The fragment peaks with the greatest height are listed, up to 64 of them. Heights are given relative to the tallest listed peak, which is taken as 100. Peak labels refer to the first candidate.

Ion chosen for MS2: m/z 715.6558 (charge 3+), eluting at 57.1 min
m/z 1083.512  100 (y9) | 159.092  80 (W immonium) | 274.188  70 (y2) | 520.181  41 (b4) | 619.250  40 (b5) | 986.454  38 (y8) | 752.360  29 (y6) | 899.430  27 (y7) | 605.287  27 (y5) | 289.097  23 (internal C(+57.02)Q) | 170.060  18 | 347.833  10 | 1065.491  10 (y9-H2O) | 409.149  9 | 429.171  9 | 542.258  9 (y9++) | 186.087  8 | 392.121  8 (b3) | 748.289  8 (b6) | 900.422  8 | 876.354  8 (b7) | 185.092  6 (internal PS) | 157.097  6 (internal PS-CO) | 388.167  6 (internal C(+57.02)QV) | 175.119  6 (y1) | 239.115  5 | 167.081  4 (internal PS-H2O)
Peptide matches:
* (+57.02)-SSC(+57.02)QVEQWPSFFSEDVR (more likely than not, 75%)
Observed mass: 2143.946 Da

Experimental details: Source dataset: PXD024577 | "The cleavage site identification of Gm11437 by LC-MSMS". organism=Mus musculus. Sample conditions: strain: Sf9 cells; material: purified protein from culture medium (gel band); genotype: expression of mouse Gm11437-FLAG-His; extract: in-gel digestion. Protease for the digest: trypsin. These spectra were measured on Q Exactive.